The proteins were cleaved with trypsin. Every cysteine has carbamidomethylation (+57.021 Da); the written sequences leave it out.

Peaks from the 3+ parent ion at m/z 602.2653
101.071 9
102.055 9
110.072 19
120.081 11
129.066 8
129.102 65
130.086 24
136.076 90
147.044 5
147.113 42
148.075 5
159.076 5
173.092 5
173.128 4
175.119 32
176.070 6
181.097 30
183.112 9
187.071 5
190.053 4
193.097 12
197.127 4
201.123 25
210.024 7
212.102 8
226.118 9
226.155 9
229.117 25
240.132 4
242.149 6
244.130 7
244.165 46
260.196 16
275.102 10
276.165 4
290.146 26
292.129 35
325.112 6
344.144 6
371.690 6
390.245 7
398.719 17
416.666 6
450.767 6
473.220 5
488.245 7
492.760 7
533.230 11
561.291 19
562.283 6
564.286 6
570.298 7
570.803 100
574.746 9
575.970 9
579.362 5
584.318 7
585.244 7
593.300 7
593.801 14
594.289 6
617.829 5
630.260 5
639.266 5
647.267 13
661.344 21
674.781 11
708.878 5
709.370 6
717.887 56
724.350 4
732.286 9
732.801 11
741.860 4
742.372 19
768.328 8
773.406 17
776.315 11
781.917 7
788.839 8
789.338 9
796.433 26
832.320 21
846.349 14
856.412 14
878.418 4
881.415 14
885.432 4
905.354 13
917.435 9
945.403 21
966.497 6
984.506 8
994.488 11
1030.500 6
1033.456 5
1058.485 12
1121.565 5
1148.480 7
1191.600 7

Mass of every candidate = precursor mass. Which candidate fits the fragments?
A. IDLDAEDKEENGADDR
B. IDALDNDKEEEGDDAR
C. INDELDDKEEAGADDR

Best fit: A
Tally of matched b and y ions: 15 for A, 8 for B and 5 for C.

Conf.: 99%
Assigned peaks:
175.119	y1
290.146	y2
229.117	b2
201.123	a2
846.349	y15(2+)
905.354	y8
647.267	y6
533.230	y5
674.781	y12(2+)
776.315	y7
789.338	y14(2+) iso1
574.746	y10(2+)
732.286	y13(2+)
102.055	imm E
788.839	y14(2+)
1148.480	y10
1033.456	y9
630.260	y11-H2O(2+)
639.266	y11(2+)